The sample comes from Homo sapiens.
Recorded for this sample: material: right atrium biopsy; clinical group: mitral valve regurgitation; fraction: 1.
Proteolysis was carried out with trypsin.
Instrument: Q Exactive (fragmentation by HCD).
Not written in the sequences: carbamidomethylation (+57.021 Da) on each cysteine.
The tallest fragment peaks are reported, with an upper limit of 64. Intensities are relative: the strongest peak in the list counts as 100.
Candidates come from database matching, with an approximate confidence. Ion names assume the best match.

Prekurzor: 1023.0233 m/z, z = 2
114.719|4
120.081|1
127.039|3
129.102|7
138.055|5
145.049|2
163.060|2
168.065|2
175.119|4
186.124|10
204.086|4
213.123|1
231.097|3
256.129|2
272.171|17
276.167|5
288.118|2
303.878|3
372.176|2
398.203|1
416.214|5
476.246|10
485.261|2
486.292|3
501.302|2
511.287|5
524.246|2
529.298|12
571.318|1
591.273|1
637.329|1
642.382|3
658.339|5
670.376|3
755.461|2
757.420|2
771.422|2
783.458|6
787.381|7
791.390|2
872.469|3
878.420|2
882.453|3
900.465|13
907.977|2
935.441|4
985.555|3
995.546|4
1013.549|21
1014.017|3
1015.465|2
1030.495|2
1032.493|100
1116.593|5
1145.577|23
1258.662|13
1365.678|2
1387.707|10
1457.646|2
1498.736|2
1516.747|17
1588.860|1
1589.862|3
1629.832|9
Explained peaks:
175.119 y1
276.167 y2
476.246 y4
591.273 y5
791.390 y7
878.420 y8
935.441 y9
1032.493 y10
1145.577 y11
1258.662 y12
1387.707 y13
1516.747 y14
1629.832 y15
907.977 y17++
231.097 b2
288.118 b3
416.214 b4
529.298 b5
658.339 b6
787.381 b7
900.465 b8
1013.549 b9
1015.465 y10-NH3
1498.736 y14-H2O
398.203 b4-H2O
511.287 b5-H2O
882.453 b8-H2O
995.546 b9-H2O
501.302 a5
872.469 a8
985.555 a9
1014.017 precursor-H2O++
186.124 GK internal
372.176 IEE internal
485.261 IEEL internal
Candidates, best first:
1. TEGKIEELLPGSSIDAETR 0.99
Modified residues: none
Theoretical neutral mass: 2044.0324 Da
Bond coverage: 15 of 18
Protein match: Serpin B9 (SERPINB9, P50453)
Neutral mass: 2044.032 Da
Order not shown by the fragments: T1-E2, S13-I14, A16-E17